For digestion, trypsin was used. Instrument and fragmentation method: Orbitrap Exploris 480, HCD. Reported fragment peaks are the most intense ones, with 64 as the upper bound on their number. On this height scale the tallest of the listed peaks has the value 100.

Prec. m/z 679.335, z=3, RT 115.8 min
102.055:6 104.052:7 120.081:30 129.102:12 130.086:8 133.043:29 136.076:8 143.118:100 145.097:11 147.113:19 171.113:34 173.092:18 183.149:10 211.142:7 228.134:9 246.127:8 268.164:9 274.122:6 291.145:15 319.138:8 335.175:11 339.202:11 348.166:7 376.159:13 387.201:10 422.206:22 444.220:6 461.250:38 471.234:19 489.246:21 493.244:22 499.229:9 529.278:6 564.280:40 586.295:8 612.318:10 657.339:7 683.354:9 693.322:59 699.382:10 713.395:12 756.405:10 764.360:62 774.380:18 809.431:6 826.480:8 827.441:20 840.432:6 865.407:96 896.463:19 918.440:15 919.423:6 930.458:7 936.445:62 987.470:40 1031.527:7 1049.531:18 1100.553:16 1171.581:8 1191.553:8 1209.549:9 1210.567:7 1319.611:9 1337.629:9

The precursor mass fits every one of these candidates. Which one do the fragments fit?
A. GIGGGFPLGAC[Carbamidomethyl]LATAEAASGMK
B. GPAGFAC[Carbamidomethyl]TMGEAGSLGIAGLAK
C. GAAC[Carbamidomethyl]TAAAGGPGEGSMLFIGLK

A
The matched b and y ions number 23 for A, 1 for B and 1 for C.

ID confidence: very strong, 99%
Peak annotations: {"y1+": 147.113, "y3+": 335.175, "y4+": 422.206, "y5+": 493.244, "y6+": 564.280, "y7+": 693.322, "y8+": 764.360, "y9+": 865.407, "y10+": 936.445, "y11+": 1049.531, "y12+": 1209.549, "y14+": 1337.629, "y16++": 774.380, "b2+": 171.113, "b3+": 228.134, "b6+": 489.246, "b7+": 586.295, "b8+": 699.382, "b9+": 756.405, "b10+": 827.441, "b11+": 987.470, "b12+": 1100.553, "b13+": 1171.581, "y1-H2O+": 129.102, "y1-NH3+": 130.086, "y10-H2O+": 918.440, "y10-NH3+": 919.423, "y11-H2O+": 1031.527, "y12-H2O+": 1191.553, "y14-H2O+": 1319.611, "b6-H2O+": 471.234, "b10-H2O+": 809.431, "a2+": 143.118, "a6+": 461.250, "int(AT-CO)": 145.097, "int(AT)": 173.092, "int(PL-CO)": 183.149, "int(PL)": 211.142, "int(C[Carbamidomethyl]L-CO)": 246.127, "int(PLG)": 268.164, "int(C[Carbamidomethyl]L)": 274.122, "int(GGGF)": 319.138, "int(PLGA)": 339.202, "int(PLGAC[Carbamidomethyl])": 499.229, "int(PLGAC[Carbamidomethyl]L)": 612.318, "immonium E": 102.055, "immonium M": 104.052, "immonium F": 120.081, "immonium C(cam)": 133.043}